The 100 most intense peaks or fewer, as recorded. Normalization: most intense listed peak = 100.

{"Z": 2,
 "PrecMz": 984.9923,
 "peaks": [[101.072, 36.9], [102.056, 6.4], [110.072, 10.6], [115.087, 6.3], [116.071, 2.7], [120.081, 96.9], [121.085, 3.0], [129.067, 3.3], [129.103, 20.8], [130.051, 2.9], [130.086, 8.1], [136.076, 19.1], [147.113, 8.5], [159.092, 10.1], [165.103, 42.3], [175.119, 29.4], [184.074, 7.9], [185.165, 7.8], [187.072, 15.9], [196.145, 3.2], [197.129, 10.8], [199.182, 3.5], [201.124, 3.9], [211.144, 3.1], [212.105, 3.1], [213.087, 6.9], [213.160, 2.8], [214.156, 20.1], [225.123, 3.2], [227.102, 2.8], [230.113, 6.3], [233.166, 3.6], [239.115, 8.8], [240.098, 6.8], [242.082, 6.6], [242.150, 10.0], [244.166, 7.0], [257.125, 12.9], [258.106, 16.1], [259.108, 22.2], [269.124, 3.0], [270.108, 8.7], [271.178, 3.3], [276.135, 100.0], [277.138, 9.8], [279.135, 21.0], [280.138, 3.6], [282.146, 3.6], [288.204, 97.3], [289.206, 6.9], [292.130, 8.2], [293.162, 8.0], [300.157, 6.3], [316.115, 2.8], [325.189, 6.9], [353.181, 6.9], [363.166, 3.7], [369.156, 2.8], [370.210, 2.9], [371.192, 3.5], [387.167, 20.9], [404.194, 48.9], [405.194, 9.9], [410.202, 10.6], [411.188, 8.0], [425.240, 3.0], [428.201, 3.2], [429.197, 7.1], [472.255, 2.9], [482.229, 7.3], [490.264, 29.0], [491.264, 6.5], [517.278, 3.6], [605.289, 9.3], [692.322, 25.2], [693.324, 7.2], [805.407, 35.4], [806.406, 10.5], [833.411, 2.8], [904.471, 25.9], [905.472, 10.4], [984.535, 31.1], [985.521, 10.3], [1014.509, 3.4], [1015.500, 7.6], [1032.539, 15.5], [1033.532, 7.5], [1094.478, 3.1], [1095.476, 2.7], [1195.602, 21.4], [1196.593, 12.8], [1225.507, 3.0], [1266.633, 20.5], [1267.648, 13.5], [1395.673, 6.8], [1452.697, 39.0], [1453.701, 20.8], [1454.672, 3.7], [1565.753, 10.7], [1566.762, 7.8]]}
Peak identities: 101.072 imm. Q, 102.056 imm. E, 120.081 imm. F, 121.085 imm. F 13C, 136.076 imm. Y, 175.119 y1, 185.165 int VL-CO, 187.072 int GE, 201.124 int LS, 213.160 int VL, 214.156 int QI-CO, 242.150 int QI, 257.125 int QQ, 259.108 b2-NH3, 271.178 y2-NH3, 276.135 b2, 277.138 b2 13C, 282.146 int IGE-H2O, 288.204 y2, 289.206 y2 13C, 292.130 int YQ, 300.157 int IGE, 363.166 int AYQ, 370.210 int QQI, 371.192 int IGEA, 387.167 b3-NH3, 404.194 b3, 405.194 b3 13C, 472.255 y4-H2O, 490.264 y4, 491.264 y4 13C, 517.278 b4, 605.289 y5, 692.322 y6, 693.324 y6 13C, 805.407 y7, 806.406 y7 13C, 904.471 y8, 905.472 y8 13C, 1015.500 y9-NH3, 1032.539 y9, 1195.602 y10, 1266.633 y11, 1395.673 y12, 1452.697 y13, 1453.701 y13 13C
Candidates:
- FQQIGEAYQVLSDSDLR (0.99)
Modified residues: none
Formula: C86H133N23O30
Calculated monoisotopic mass: 1967.9589 Da
Intensity explained: 68%
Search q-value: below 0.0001
Protein match: DnaJ domain-containing protein (NCU06052, Q7S4Z8)
Location: 48-64
Organism: Neurospora crassa
Measured neutral mass: 1967.970 Da

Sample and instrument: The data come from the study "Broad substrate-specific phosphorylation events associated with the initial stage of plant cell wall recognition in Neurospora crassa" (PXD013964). This sample is of Neurospora crassa origin. The proteins had been digested by trypsin. Instrument of acquisition: Q Exactive.